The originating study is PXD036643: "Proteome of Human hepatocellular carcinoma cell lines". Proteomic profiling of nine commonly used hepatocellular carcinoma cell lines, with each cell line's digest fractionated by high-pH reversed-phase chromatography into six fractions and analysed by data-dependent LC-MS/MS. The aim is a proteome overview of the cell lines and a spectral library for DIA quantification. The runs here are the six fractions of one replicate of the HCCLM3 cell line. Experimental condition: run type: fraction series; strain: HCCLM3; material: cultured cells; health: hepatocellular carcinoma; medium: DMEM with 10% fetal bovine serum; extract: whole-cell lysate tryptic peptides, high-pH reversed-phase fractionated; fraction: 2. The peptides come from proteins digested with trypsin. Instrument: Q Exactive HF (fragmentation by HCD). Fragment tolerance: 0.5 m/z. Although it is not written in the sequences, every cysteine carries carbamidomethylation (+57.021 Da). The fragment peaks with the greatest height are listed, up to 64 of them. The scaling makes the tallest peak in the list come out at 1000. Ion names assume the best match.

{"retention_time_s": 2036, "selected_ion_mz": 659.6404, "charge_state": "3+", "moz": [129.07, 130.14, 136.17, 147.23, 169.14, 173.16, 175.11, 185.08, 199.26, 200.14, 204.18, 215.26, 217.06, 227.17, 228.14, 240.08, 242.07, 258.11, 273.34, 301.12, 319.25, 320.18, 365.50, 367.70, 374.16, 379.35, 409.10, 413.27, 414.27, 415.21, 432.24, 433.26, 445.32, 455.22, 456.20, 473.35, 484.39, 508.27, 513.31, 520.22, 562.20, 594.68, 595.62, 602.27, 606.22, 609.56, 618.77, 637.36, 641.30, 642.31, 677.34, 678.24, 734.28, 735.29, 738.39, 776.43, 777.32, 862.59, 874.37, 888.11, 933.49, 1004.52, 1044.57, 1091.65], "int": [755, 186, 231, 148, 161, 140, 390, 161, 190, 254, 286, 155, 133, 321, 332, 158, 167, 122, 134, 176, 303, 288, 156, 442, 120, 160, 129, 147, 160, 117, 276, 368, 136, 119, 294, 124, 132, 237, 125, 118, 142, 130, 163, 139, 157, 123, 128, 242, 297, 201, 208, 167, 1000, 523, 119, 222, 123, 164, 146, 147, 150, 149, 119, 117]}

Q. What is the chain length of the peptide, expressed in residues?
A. 18 residues.

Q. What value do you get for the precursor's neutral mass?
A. Using (m/z − 1.00728) × 3, the mass is 1975.899 Da.

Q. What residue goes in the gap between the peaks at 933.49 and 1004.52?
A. The peaks are 71.03 apart, matching alanine (A) with residue mass 71.04.

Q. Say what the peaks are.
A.
mz,ion
175.11,y1 +R
379.35,y3 +GF
508.27,y4 +E
637.36,y5 +E
319.25,y5 2+
734.28,y6 +P
367.70,y6 2+
862.59,y7 +K
933.49,y8 +A
1004.52,y9 +A
888.11,y16 2+
874.37,b8
1044.57,b10 +VA
185.08,b2-H2O
242.07,b3-H2O

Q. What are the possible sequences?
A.
1. DSGSFQHDVAAKPEEGFR [near certain, 99%]

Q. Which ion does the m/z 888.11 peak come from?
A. Ion y16 2+ is the peak at m/z 888.11: the last 16 residues (GSFQHDVAAKPEEGFR), charge 2+.